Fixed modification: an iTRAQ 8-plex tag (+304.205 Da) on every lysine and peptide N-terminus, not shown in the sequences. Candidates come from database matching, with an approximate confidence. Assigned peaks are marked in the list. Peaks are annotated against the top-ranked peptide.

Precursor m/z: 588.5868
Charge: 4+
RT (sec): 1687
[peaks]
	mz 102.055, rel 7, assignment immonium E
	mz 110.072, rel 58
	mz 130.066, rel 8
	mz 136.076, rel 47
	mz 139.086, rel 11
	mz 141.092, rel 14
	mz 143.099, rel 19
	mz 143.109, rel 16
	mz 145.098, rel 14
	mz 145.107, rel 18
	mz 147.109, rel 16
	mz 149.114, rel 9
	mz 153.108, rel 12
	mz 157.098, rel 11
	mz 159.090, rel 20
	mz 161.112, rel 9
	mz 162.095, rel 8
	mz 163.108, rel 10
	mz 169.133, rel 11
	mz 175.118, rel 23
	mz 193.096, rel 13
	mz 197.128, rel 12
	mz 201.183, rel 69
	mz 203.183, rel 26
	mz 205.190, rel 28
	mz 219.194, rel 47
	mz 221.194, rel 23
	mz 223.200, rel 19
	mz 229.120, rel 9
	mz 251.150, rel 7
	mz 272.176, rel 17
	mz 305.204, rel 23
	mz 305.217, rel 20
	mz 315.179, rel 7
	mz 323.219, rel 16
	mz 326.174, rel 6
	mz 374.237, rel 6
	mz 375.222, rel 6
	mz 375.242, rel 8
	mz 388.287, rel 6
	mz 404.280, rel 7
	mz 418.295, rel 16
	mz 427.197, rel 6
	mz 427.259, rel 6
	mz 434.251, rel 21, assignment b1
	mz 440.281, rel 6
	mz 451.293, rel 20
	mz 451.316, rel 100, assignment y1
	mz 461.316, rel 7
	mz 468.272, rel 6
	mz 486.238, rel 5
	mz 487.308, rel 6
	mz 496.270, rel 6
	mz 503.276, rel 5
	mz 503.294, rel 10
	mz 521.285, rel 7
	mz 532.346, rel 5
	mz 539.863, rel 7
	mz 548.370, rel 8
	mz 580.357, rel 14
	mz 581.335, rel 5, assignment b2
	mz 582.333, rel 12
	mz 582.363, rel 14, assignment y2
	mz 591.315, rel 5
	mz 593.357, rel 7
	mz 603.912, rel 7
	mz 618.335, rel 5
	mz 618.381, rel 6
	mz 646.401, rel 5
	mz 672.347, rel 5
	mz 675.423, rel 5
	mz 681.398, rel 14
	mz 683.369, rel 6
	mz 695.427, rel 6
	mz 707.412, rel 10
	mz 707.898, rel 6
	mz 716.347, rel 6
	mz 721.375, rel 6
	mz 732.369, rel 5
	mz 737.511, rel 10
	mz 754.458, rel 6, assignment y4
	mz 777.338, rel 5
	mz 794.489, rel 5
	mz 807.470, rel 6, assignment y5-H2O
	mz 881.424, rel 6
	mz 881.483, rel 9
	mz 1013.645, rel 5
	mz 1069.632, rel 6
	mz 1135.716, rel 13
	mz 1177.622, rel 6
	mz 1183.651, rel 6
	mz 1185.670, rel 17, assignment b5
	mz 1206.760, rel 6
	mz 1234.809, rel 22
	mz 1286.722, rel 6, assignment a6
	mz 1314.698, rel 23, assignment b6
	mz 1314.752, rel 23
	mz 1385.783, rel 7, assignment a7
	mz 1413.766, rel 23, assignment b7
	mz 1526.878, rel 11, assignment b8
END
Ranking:
1. EFKGDEVLAATMK, very high
Modifications: only the fixed ones; Formula: C84[13C]21H175N24[15N]3O30S; Monoisotopic mass: 2350.3334 Da; Intensity explained: 19%; Bonds covered: 9 of 12; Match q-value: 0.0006; Source protein: RING-type E3 ubiquitin transferase (PPIL2, A0ABI8AKF1); Taxon: Felis catus; Observed mass: 2350.318 Da; Stretches of unproven order: K3-D5, A10-T11

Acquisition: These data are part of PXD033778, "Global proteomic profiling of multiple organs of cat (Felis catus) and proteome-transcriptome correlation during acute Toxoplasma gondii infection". The sample was taken from Felis catus. Conditions of this sample: time: 7 days post-infection. Cleavage enzyme: trypsin. Acquisition was done on TripleTOF 5600.